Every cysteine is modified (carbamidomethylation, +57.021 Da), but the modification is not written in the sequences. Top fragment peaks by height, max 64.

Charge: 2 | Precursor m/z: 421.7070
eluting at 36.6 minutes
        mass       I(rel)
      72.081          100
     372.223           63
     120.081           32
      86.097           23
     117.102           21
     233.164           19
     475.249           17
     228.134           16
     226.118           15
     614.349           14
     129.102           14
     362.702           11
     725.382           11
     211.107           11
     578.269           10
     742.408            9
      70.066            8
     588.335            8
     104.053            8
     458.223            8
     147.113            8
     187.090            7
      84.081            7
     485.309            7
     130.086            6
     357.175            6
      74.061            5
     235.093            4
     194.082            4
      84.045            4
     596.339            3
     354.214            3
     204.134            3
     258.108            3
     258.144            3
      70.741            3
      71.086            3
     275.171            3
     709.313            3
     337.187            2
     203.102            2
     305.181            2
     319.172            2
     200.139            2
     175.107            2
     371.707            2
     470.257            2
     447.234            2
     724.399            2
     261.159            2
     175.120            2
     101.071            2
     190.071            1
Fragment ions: no ion series assigned
Peptide call: none found
Some peaks fit a peptide that may have been co-isolated: VQEIPQK [z=2] - y1 147.113, b2 228.134, y2 275.171, b3 357.175, y3 372.223, y4 485.309, y5 614.349, y6 742.408

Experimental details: Organism of origin: Homo sapiens. Sample details: strain: MiaPaCa-2; material: cell lysate immunoprecipitate; treatment: glucose starvation; time: 24 h; extract: anti-GFP immunoprecipitation (GFP-Trap). Proteolysis: trypsin. Spectra were recorded on Q Exactive Plus using HCD fragmentation.